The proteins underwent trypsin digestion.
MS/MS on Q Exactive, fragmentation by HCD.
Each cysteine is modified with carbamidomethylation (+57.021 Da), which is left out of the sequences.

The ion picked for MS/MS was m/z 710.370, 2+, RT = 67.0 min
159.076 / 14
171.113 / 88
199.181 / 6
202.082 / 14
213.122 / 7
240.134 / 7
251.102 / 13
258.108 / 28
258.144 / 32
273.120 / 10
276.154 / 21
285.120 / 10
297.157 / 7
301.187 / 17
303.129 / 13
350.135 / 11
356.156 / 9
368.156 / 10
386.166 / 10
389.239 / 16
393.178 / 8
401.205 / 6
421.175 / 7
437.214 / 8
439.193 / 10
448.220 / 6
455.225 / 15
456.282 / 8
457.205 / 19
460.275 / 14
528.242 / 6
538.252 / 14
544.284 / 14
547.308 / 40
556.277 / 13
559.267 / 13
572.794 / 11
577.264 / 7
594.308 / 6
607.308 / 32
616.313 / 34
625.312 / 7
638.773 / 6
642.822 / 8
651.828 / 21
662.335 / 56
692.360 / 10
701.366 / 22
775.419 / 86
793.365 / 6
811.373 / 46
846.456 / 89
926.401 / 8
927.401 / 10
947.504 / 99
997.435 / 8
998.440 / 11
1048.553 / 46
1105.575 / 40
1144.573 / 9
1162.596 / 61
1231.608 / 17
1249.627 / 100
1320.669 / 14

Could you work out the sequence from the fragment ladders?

The precursor, m/z 710.370 with charge state 2+, has neutral mass 1418.725 Da.

Beginning at water plus a proton (19.018), read the y ions from the C-terminus:
y2 276.154: +257.136 = perhaps A + W, or E + K, or R + T (order unknown)
y3 389.239: +113.085 = L/I
y4 460.275: +71.036 = A
y5 547.308: +87.033 = S
y6 662.335: +115.027 = D
y7 775.419: +113.084 = L/I
y8 846.456: +71.037 = A
y9 947.504: +101.048 = T
y10 1048.553: +101.049 = T
y11 1105.575: +57.022 = G
y12 1162.596: +57.021 = G
y13 1249.627: +87.031 = S
y14 1320.669: +71.042 = A
MH+ - last y ion: 99.06 = V

b-ion ladder, read starting at the N-terminus, from a single proton (1.007):
b2 171.113: +170.106 = perhaps A + V, or G + L/I (order unknown)
b3 258.144: +87.031 = S

Partial sequence: VASGGTTALDSAL[257.136 Da]. Leu and Ile weigh the same, so both are written L.

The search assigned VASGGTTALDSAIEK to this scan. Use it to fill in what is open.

257.136: EK, 257.138 by calculation
Peptide mass: 1418.725 Da (calculated).

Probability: 99%
Ions assigned: 276.15: y2; 389.24: y3; 460.28: y4; 547.31: y5; 662.34: y6; 775.42: y7; 846.46: y8; 947.50: y9; 1048.55: y10; 1105.58: y11; 1162.60: y12; 1249.63: y13; 625.31: y13^2; 1320.67: y14; 171.11: b2; 258.14: b3; 544.28: y11-18^2; 572.79: y12-18^2; 1231.61: y13-18; 616.31: y13-18^2; 651.83: y14-18^2; 240.13: b3-18; 297.16: b4-18; 455.23: b6-18; 556.28: b7-18; 701.37: precursor-18^2; 159.08: int. AS; 202.08: int. SGG; 273.12: int. ASGG; 303.13: int. SGGT; 401.21: int. TALD